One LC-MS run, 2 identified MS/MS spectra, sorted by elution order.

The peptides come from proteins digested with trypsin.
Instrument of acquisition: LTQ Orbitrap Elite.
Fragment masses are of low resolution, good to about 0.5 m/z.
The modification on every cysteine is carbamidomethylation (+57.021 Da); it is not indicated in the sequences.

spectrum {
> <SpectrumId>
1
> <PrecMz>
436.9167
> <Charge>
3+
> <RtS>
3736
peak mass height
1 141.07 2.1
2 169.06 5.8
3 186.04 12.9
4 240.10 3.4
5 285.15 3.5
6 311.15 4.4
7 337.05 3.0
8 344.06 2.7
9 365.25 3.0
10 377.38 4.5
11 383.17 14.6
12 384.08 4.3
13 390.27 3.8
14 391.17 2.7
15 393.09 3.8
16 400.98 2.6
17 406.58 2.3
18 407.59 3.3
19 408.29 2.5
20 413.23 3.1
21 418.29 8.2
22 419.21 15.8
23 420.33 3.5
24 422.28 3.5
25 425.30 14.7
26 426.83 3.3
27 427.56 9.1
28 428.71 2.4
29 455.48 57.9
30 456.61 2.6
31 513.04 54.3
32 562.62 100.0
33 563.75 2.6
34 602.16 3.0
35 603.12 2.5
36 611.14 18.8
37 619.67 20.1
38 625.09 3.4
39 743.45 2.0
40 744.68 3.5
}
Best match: ANVDGVAFLFKK (almost certain)
Peak annotations: y10(2+) at 562.62; y8(2+) at 455.48; y9(2+) at 513.04; y11(2+) at 619.67; b4-17 at 383.17; b2 at 186.04; b2-17 at 169.06; y6(2+) at 377.38; b4-17 iso1 at 384.08; b3 at 285.15; y3 at 422.28; y7(2+) at 426.83

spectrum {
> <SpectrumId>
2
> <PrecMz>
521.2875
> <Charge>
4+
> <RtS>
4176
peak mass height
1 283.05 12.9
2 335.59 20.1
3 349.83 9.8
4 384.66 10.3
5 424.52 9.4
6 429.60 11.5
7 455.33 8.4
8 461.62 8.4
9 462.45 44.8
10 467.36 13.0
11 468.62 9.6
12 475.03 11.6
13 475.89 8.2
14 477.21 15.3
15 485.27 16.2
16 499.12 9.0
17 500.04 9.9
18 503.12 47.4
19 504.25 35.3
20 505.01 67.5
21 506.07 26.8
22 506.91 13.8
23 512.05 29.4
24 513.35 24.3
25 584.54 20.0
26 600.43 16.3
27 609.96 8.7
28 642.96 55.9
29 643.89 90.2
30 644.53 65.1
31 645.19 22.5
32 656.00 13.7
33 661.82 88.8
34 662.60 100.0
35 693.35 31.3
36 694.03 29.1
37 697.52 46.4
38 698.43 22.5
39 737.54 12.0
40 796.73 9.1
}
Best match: VGVKAEIVSFEWGEYLKK (highly likely)
Peak annotations: y10(2+) at 643.89; y17(3+) at 661.82; y16(3+) at 642.96; b7 at 697.52; y11(2+) at 693.35; b7 iso1 at 698.43; y9(2+) at 600.43; y6 at 737.54; y15(3+) at 609.96; b5 at 455.33